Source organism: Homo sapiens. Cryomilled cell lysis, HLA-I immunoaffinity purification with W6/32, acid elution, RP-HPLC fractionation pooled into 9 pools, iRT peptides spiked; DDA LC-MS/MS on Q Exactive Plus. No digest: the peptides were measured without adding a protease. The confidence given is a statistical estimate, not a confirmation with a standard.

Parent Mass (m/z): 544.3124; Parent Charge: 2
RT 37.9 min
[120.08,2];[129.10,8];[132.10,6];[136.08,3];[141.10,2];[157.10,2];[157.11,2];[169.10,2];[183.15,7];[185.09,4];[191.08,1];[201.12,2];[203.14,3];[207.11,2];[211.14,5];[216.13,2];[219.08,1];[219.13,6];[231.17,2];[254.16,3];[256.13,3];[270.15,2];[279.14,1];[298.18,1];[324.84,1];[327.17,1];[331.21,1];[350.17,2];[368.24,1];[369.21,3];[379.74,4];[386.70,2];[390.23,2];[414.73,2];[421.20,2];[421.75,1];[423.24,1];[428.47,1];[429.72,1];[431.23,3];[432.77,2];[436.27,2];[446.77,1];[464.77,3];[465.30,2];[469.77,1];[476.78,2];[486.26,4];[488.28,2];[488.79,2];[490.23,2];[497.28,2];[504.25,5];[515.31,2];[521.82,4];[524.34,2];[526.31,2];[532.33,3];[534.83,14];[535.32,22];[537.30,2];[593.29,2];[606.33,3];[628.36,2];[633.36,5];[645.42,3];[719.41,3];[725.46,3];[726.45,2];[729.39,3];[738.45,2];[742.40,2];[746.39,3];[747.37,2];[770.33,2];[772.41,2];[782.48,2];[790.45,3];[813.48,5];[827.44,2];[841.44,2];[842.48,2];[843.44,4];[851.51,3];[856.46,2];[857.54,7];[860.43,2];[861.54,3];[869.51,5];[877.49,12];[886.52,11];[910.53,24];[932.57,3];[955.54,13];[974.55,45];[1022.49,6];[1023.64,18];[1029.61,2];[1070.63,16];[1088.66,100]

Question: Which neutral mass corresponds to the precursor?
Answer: 1086.610 Da. Working: subtract the proton mass 1.00728 from the m/z, then multiply by 2.

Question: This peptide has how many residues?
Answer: The peptide has 10 residues.

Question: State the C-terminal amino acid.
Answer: L/I, that is, leucine or isoleucine.

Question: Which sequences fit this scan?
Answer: LPSALQKM(ox)AL - 99%

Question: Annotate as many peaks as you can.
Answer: 132.10 [y1+] | 183.15 [a2+] | 203.14 [y2+] | 211.14 [b2+] | 298.18 [b3+] | 350.17 [y3+] | 369.21 [b4+] | 606.33 [y5+] | 719.41 [y6+] | 726.45 [y7-CH4SO+] | 738.45 [b7+] | 790.45 [y7+] | 813.48 [y8-CH4SO+] | 877.49 [y8+] | 910.53 [y9-CH4SO+] | 974.55 [y9+]

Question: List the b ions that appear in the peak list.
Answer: b2, b3, b4 and b7.

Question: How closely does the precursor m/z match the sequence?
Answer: The theoretical value, m/z 544.3126, yields a relative error of -0.4 ppm.